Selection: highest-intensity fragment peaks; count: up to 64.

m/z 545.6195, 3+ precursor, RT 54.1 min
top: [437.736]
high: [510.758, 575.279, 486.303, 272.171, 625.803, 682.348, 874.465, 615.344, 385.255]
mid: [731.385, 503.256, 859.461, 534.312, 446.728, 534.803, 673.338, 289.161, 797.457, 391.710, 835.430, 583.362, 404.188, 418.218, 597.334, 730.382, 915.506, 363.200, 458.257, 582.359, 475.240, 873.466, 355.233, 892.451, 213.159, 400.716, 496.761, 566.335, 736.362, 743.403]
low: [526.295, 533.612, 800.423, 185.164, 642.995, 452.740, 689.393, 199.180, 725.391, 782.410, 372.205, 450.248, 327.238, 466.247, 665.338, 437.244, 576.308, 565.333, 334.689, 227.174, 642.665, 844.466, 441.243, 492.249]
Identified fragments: {"y2": 272.171, "y6-H2O²⁺": 334.689, "y7-H2O²⁺": 363.200, "y7²⁺": 372.205, "y3": 385.255, "y8-H2O²⁺": 391.710, "y8²⁺": 400.716, "b8²⁺": 418.218, "y9-H2O²⁺": 441.243, "b9²⁺": 446.728, "y9²⁺": 450.248, "b10²⁺": 475.240, "y4": 486.303, "b11²⁺": 510.758, "b12²⁺": 575.279, "y5-H2O": 597.334, "y5": 615.344, "b13²⁺": 625.803, "b14-H2O²⁺": 673.338, "b14²⁺": 682.348, "y7-H2O": 725.391, "b7": 736.362, "y7": 743.403, "y8-H2O": 782.410, "y8": 800.423, "b8": 835.430, "b9": 892.451}
What it could be:
1. GVDHVVEVGGAETLPR | very strong, 99%
Calculated monoisotopic mass: 1633.8424 Da | Intensity explained: 49% | Backbone bonds with an ion: 8 of 15 | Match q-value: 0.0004 | Stretches of unproven order: G1-E7, P15-R16

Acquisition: The peptides result from digestion with trypsin. Acquired on LTQ Orbitrap Velos with CID.